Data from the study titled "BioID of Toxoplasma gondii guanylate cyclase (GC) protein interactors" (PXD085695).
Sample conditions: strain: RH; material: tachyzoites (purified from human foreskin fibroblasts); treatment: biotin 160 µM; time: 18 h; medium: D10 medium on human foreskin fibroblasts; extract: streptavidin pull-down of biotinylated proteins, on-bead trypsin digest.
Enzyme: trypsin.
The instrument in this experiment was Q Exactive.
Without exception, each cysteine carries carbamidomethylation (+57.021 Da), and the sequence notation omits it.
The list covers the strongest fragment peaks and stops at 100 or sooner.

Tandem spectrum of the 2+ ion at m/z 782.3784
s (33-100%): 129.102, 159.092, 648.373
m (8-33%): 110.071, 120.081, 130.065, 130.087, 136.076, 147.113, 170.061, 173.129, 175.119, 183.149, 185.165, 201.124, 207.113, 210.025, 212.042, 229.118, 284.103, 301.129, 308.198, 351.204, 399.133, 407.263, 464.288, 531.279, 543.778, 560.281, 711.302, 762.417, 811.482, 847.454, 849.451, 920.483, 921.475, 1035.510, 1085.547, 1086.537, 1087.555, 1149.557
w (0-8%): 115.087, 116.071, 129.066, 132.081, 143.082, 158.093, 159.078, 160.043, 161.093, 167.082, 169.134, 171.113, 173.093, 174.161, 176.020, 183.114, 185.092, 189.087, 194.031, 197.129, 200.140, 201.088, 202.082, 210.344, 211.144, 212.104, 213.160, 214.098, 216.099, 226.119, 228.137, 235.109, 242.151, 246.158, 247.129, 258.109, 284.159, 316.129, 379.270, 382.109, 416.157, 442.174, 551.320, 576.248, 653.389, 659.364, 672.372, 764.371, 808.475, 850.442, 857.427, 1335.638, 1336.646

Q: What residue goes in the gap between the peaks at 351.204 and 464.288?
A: Measured gap 113.084 versus residue mass 113.084: a match to leucine or isoleucine (L/I).

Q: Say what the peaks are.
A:
  147.113 y1
  351.204 y3
  464.288 y4
  551.320 y5
  648.373 y6
  762.417 y7
  849.451 y8
  920.483 y9
  1035.510 y10
  1149.557 y11
  1335.638 y12
  229.118 b2
  129.102 y1-H2O
  130.087 y1-NH3
  201.124 a2
  159.078 internal AS
  167.082 internal PS-H2O
  171.113 internal LG
  185.092 internal PS
  202.082 internal SN
  212.104 internal NP
  301.129 internal WN
  316.129 internal EW
  416.157 internal WND
  120.081 imm(F)
  159.092 imm(W)
  1336.646 y12 isotope

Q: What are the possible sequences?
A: VEWNDASNPSLGFK
Probability: 0.99

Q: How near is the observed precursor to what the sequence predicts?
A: Computed m/z 782.3755, giving +3.7 ppm error.